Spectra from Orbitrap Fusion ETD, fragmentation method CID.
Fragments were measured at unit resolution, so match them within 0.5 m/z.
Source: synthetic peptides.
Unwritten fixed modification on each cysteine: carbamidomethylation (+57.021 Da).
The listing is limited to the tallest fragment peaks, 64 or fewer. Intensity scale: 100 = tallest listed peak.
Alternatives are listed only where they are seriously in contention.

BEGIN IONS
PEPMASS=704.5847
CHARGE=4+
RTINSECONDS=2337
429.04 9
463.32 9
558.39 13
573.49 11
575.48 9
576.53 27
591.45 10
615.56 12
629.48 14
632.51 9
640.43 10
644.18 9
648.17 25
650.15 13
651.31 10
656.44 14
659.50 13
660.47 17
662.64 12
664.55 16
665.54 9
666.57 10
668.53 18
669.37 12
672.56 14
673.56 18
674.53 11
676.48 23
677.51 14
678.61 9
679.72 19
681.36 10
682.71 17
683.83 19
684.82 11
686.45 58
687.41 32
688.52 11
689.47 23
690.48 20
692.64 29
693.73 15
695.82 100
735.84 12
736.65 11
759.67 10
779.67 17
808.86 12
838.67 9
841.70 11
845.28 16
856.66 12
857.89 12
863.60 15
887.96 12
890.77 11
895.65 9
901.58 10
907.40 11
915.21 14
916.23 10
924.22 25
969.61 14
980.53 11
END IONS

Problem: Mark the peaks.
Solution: 779.67 -> y14++ | 845.28 -> y15++ +M | 895.65 -> y16++ +T | 656.44 -> b7+ | 856.66 -> b9+ +LS | 673.56 -> y5+ or b14++ | 924.22 -> y17++ or b19++ | 969.61 -> y8+ or b10+

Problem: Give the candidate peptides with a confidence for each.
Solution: PGGSYGHLSIGTMSPSLGFPAQM(+15.99)NHQK
Chance of being right: 0.98

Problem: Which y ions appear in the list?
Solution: y14, y15 and y16.

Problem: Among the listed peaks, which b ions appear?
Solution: b7 and b9.